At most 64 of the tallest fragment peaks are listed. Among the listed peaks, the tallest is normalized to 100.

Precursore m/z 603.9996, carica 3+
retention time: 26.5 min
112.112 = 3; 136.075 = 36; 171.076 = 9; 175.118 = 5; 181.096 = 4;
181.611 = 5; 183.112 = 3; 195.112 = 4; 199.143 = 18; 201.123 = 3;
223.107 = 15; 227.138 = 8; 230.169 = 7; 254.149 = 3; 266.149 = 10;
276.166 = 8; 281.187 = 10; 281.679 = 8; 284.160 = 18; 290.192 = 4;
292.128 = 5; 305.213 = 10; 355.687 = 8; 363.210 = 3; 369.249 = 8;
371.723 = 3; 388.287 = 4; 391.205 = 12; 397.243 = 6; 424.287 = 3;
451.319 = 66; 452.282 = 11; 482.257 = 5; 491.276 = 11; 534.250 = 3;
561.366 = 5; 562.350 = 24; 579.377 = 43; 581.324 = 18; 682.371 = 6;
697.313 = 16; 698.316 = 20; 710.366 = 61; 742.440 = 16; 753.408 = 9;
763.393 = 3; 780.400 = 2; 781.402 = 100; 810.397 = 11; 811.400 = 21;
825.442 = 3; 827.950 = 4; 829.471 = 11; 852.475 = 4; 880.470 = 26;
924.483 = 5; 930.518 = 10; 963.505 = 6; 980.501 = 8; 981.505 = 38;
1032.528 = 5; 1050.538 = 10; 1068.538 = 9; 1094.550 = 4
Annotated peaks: [(136.075, "immonium Y"), (183.112, "internal VT-H2O"), (201.123, "internal VT"), (281.679, "y2-NH3(2+)"), (290.192, "y2(2+)"), (292.128, "internal YQ"), (305.213, "tag ion"), (363.210, "y3-NH3(2+)"), (371.723, "y3(2+)"), (424.287, "a1"), (451.319, "y1"), (452.282, "b1"), (561.366, "y2-H2O"), (562.350, "y2-NH3"), (579.377, "y2"), (581.324, "b2"), (682.371, "a3"), (710.366, "b3"), (742.440, "y3"), (753.408, "a4"), (763.393, "b4-H2O"), (781.402, "b4"), (829.471, "y4"), (852.475, "a5"), (880.470, "b5"), (930.518, "y5"), (963.505, "b6-H2O"), (1050.538, "b7-H2O")]
Best match: (+304.21)-FEEAVTSYQK(+304.21)
Confidence in the match: 0.99
Also possible: -
Elemental formula: C70[13C]14H130N14[15N]4O25; Mass error: -2.0 ppm; From protein: Small glutamine-rich tetratricopeptide repeat-containing protein beta (SGTB, Q96EQ0); Protein positions: 169-178; Organism: Homo sapiens; Neutral mass: 1808.977 Da

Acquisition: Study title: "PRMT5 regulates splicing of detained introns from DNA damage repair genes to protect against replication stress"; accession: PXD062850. Sample from Homo sapiens. Sample details: material: Merkel cell carcinoma cells. Digestion: trypsin. Fragmentation: HCD; instrument: Orbitrap Eclipse.